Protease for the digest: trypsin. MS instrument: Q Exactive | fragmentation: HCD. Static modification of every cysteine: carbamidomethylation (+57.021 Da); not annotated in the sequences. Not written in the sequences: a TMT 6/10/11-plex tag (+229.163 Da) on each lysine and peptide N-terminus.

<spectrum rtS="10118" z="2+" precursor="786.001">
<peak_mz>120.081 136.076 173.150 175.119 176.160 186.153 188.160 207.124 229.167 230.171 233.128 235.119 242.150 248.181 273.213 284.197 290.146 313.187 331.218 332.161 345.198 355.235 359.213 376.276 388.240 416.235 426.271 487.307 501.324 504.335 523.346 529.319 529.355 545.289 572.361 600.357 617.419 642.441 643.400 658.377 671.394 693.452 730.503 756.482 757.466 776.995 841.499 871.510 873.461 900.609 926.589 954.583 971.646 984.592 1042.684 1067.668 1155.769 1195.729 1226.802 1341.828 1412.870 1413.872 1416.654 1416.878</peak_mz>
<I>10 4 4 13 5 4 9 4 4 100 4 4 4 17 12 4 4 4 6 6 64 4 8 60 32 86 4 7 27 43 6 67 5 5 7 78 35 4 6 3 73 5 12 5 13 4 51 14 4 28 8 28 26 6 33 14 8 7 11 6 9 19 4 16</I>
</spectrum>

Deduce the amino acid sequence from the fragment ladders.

With a charge of 2+, the precursor at m/z 786.001 amounts to 1569.987 Da as a neutral molecule.

y series, C-terminal residue first, counted from water plus a proton (19.018):
y1 376.276: +357.258 = K(+229.16)
y2 504.335: +128.059 = Q
y3 617.419: +113.084 = L/I
y4 730.503: +113.084 = L/I
y6 900.609: +170.106 = a gap, perhaps A + V, or G + L/I
y7 971.646: +71.037 = A
y8 1042.684: +71.038 = A
y9 1155.769: +113.085 = L/I
y10 1226.802: +71.033 = A
Intact peptide (MH+) less the final y ion: 344.19 = D with the terminal +229.16

Here is the b series, read from the N-terminus and starting from a proton (1.007):
b1 345.198: +344.191 = D with the terminal +229.16
b2 416.235: +71.037 = A
b3 529.319: +113.084 = L/I
b4 600.357: +71.038 = A
b5 671.394: +71.037 = A
b7 841.499: +170.105 = a gap, perhaps A + V, or G + L/I
b8 954.583: +113.084 = L/I
b9 1067.668: +113.085 = L/I
b10 1195.729: +128.061 = Q
The gap from the last b ion to the whole peptide (MH+, less water) is 357.26, which corresponds to K(+229.16)

Putting the steps together: DALAA<gap 170.105>LLQK. This is not a full sequence. Each L may be isoleucine.

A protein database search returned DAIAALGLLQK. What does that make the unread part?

170.105: LG, 170.106 by calculation
Its calculated mass is 1569.986 Da, and the precursor gives 1569.987.

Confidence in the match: 99%
Annotation:
376.276: y1
504.335: y2
617.419: y3
730.503: y4
900.609: y6
971.646: y7
1042.684: y8
1155.769: y9
1226.802: y10
345.198: b1
416.235: b2
529.319: b3
600.357: b4
671.394: b5
841.499: b7
954.583: b8
1067.668: b9
1195.729: b10
487.307: y2-NH3
388.240: a2
501.324: a3
572.361: a4
643.400: a5
926.589: a8
776.995: precursor-H2O 2+
242.150: LQ internal
284.197: LGL internal
313.187: AALG internal
355.235: LLQ internal
230.171: whole tag